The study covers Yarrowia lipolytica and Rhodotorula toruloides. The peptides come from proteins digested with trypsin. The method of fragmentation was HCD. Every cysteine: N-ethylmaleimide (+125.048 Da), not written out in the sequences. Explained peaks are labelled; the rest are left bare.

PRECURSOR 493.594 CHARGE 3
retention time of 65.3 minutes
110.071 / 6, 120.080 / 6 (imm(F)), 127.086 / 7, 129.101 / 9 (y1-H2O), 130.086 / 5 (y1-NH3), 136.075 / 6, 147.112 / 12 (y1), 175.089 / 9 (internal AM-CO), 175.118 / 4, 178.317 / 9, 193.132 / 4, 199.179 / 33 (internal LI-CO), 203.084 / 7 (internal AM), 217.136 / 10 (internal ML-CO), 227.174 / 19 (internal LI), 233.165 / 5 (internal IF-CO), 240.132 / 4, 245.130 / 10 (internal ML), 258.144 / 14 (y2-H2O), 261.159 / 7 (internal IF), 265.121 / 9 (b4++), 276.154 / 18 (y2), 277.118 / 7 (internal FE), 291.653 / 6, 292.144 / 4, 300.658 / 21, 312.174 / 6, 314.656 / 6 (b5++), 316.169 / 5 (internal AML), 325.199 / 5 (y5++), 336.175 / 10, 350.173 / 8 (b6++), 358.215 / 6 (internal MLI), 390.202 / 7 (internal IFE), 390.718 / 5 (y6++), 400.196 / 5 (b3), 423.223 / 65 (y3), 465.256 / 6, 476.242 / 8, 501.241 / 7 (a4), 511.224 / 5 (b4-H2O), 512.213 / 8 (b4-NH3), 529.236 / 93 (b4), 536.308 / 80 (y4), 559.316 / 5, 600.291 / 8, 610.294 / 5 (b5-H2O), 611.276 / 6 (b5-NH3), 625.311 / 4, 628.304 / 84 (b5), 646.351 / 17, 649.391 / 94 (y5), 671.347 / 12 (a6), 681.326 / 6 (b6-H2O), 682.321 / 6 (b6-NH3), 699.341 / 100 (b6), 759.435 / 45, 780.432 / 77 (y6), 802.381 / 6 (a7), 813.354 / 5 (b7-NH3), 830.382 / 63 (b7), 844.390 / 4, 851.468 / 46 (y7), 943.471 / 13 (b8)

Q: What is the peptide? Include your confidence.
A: QRDEVAMLIFEK (near certain)

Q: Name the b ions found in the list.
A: b3, b4, b5, b6, b7 and b8.

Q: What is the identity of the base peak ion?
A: Identity of m/z 699.341: b6 - the first 6 residues (QRDEVA), charge 1+.